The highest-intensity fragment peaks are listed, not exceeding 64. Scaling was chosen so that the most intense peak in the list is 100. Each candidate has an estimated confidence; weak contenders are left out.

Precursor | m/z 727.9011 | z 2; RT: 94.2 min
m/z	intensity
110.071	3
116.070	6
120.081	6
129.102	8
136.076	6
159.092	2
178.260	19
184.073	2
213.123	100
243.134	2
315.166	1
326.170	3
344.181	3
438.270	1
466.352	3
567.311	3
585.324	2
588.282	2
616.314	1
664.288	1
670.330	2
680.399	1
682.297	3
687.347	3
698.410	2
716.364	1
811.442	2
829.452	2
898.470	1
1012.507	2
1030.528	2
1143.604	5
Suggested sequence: IETIVAAMSNLVPP (prob. 99%)
Modifications: none | Elemental formula: C65H111N15O20S | Monoisotopic mass: 1453.7851 Da | Bonds covered: 8 of 13 | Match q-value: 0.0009 | Source protein: Guanine nucleotide-binding protein G(s) subunit alpha isoforms short (GNAS, P63092) | Observed mass: 1453.788 Da | Order not shown by the fragments: I1-E2, I4-A7, S9-N10
Fragment annotation: y1 (116.070), y2 (213.123), b2 (243.134), int SNL (315.166), b3-H2O (326.170), b3 (344.181), b7-H2O (680.399), b7 (698.410), b8-H2O (811.442), b8 (829.452), b9-H2O (898.470), b10-H2O (1012.507), b10 (1030.528), b11 (1143.604)

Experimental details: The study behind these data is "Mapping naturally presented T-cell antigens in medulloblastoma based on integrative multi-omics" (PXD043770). The material is from Homo sapiens. No protease step here; the peptides were measured undigested. Instrument: Orbitrap Fusion Lumos, HCD.